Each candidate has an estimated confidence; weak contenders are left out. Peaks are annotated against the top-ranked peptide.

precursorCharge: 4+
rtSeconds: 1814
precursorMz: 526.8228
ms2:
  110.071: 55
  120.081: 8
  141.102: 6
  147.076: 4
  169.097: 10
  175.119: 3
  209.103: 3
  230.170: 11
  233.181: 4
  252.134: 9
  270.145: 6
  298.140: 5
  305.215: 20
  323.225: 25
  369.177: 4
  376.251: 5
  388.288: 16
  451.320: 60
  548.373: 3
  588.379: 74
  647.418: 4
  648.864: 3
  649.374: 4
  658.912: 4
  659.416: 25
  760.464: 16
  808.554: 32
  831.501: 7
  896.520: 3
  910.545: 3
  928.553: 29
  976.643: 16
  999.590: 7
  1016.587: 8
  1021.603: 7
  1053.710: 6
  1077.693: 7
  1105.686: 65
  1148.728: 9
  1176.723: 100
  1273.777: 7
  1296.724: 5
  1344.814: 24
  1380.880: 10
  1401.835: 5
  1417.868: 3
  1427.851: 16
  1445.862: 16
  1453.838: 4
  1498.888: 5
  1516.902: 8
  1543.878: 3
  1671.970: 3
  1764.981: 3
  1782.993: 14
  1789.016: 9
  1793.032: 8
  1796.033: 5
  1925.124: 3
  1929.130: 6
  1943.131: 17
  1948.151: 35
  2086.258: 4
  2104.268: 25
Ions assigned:
- 110.071: Imm-H
- 141.102: int. PA-CO
- 169.097: int. PA
- 209.103: int. AH
- 252.134: int. PAT-H2O
- 270.145: int. PAT
- 298.140: int. PAE
- 305.215: whole tag
- 369.177: int. PAEA
- 376.251: b1
- 451.320: y1
- 588.379: y2
- 648.864: y10²⁺
- 659.416: y3
- 760.464: y4
- 808.554: b2
- 831.501: y5
- 910.545: y6-H2O
- 928.553: y6
- 976.643: b4
- 999.590: y7
- 1077.693: a5
- 1105.686: b5
- 1148.728: a6
- 1176.723: b6
- 1273.777: b7
- 1296.724: y10
- 1344.814: b8
- 1417.868: a9
- 1427.851: b9-H2O
- 1445.862: b9
- 1498.888: b10-H2O
- 1516.902: b10
- 2104.268: prec
Assignment: (+304.21)-AK(+304.21)PAEAPATAHK(+304.21) [0.99]
Calculated mass: 2103.2622 Da
Error: -0.1 ppm
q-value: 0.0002
Protein: Dihydrolipoyllysine-residue succinyltransferase component of 2-oxoglutarate dehydrogenase complex, mitochondrial (Dlst, A0ABK0M337)
Protein positions: 179-190
Precursor neutral mass: 2103.262 Da

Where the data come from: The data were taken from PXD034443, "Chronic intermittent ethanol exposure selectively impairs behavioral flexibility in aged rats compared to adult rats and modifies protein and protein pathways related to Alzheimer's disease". The sample analysed here came from Rattus norvegicus. Experimental condition: material: hippocampus; time: young adult (8 weeks old at start); tmt mix: ethanol gavage and water gavage rats; fraction: 13. The sample was digested using trypsin. Instrument = Q Exactive HF.